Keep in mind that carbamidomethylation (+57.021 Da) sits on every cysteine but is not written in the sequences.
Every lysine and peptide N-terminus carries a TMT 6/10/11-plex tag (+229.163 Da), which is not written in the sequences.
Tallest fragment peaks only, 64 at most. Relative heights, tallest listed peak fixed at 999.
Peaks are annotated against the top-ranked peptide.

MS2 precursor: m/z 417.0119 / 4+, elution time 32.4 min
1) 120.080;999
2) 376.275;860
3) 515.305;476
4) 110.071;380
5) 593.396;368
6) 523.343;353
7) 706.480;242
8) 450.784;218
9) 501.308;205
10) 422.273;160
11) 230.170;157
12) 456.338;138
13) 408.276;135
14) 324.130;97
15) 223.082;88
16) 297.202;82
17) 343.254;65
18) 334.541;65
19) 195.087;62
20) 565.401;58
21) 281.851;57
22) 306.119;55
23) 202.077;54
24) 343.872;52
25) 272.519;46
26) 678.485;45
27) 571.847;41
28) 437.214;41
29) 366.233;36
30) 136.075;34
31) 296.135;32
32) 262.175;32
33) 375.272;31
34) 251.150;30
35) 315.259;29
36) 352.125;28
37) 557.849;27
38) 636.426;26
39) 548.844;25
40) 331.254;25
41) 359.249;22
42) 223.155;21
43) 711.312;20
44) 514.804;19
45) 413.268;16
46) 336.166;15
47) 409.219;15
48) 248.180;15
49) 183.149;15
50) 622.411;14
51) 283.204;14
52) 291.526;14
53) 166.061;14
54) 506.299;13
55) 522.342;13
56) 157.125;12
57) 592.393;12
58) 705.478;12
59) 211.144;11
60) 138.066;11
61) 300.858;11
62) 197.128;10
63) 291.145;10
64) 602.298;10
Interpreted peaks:
  376.28 y1 +K
  523.34 y2 +F
  262.18 y2++
  636.43 y3 +L
  343.25 b1 +I
  456.34 b2 +L
  593.40 b3 +H
  297.20 b3++
  706.48 b4 +I
  422.27 b5++ +H
  281.85 b5+++
  450.78 b6++ +G
  300.86 b6+++
  515.31 b7++ +E
  343.87 b7+++
  571.85 b8++ +L
  359.25 y1-NH3
  413.27 b5-H2O++
  506.30 b7-H2O++
  315.26 a1
  565.40 a3
  678.49 a4
  195.09 int. HG
  223.16 int. LH-CO
  251.15 int. LH
  306.12 int. HGE-H2O
  324.13 int. HGE
  437.21 int. IHGE
  110.07 Imm-H
  120.08 Imm-F
  230.17 intact tag
Sequence: ILHIHGELFK
Reliability: 50%
Other candidates: ILHLHGELFK, 50%
These differ only by I and L, which have the same mass.
Observed mass: 1664.018 Da

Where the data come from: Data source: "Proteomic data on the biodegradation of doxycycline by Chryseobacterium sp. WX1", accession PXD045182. Sample species: Chryseobacterium sp. P567. The peptides result from digestion with trypsin. The mass spectrometer used was Orbitrap Exploris 480, with HCD as the fragmentation method.